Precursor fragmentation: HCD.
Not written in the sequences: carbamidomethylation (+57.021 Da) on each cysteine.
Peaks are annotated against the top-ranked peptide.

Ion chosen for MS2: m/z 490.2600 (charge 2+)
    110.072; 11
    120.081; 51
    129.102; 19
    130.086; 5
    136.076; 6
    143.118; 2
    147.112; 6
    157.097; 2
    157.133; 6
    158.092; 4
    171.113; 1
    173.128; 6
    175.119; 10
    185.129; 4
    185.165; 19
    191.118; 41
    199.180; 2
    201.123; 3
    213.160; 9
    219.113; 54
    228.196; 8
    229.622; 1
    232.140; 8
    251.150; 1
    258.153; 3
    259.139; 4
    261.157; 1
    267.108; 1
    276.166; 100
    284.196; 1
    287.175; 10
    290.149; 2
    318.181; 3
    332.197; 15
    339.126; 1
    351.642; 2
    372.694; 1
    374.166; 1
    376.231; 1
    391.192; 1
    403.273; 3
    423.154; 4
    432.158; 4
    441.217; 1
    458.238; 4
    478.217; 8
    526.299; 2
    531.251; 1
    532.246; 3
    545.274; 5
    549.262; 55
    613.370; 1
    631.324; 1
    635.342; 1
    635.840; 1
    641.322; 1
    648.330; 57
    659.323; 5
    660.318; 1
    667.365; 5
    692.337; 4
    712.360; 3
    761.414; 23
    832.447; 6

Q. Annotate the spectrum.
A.
* 120.081 = F immonium
* 143.118 = internal VA-CO
* 157.133 = internal AI-CO
* 158.092 = y1-NH3
* 171.113 = internal VA
* 175.119 = y1
* 185.129 = internal AI
* 185.165 = internal IV-CO
* 191.118 = a2
* 213.160 = internal IV
* 219.113 = b2
* 258.153 = y2-H2O
* 259.139 = y2-NH3
* 276.166 = y2
* 284.196 = internal AIV
* 332.197 = b3
* 372.694 = y7-NH3 2+
* 374.166 = y3-NH3
* 391.192 = y3
* 531.251 = y5-H2O
* 549.262 = y5
* 648.330 = y6
* 761.414 = y7
* 832.447 = y8

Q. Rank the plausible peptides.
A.
- FAIVASDTR | 90%

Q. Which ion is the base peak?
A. m/z 276.166 corresponds to y2, i.e. the last 2 residues (TR), charge 1+.

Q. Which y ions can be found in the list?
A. y1, y2, y3, y5, y6, y7 and y8.